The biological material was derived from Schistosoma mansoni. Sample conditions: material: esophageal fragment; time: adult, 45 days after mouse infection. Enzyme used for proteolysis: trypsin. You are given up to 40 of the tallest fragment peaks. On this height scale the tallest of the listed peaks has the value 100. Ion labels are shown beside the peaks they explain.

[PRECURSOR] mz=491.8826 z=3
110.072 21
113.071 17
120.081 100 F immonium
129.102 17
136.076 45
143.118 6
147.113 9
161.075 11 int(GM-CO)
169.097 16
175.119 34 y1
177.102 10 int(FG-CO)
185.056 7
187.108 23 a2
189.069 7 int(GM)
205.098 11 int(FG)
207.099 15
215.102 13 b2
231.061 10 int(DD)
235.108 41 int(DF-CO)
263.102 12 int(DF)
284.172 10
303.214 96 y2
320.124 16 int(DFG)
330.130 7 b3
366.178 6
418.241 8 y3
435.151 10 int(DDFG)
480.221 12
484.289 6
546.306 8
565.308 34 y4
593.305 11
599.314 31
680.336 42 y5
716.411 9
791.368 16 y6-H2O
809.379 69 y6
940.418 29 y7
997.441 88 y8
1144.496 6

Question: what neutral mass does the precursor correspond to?
Using (m/z − 1.00728) × 3, the mass is 1472.626 Da.

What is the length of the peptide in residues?
12 amino acid residues.

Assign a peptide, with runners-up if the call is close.
VDDFGMEDFDKR [99%]

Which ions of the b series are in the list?
b2 and b3.

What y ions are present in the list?
y1, y2, y3, y4, y5, y6, y7 and y8.

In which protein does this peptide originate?
NADH dehydrogenase [ubiquinone] 1 beta subcomplex subunit 6 (G4VSL8), residues 176 to 187.